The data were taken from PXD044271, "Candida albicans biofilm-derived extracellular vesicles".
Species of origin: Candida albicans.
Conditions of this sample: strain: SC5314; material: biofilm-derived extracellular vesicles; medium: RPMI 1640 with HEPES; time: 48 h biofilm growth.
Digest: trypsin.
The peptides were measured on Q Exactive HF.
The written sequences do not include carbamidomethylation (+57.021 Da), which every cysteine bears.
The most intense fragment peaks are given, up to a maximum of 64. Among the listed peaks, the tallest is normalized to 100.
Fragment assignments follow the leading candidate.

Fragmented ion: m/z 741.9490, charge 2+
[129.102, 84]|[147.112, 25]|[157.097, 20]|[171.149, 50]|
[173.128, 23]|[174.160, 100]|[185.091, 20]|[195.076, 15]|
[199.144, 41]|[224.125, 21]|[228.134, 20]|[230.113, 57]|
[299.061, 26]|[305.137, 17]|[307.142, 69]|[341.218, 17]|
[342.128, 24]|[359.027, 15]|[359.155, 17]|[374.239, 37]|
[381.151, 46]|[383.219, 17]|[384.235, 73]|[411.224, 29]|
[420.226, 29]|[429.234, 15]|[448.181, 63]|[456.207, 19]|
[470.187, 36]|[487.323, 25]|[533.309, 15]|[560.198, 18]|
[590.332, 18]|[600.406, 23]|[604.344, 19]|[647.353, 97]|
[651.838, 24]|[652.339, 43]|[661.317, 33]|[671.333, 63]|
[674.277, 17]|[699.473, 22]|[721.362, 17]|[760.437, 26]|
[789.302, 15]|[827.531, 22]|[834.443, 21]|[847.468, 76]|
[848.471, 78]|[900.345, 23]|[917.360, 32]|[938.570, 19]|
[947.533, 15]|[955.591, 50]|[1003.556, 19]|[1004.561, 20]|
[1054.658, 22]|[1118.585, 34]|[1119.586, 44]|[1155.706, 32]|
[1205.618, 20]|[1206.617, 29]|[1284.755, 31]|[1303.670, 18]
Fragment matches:
y1 147.112
y3 374.239
y4 487.323
y5 600.406
y6 699.473
y7 827.531
y8 955.591
y9 1054.658
y10 1155.706
y11 1284.755
b2 199.144
b4 429.234
y1-H2O 129.102
y8-NH3 938.570
b4-H2O 411.224
a2 171.149
int(QVL) 341.218
Hits:
1. VVETVQQVLINLK, 99%
Mods: none
Error: +1.2 ppm
Explained intensity: 26%
Bonds covered: 10 of 12
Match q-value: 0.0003
Source protein: Uncharacterized protein (CAALFM_CR00310CA, A0A1D8PRQ2)
Residues: 140-152
Organism: Candida albicans
Observed mass: 1481.883 Da
Order not shown by the fragments: N11-L12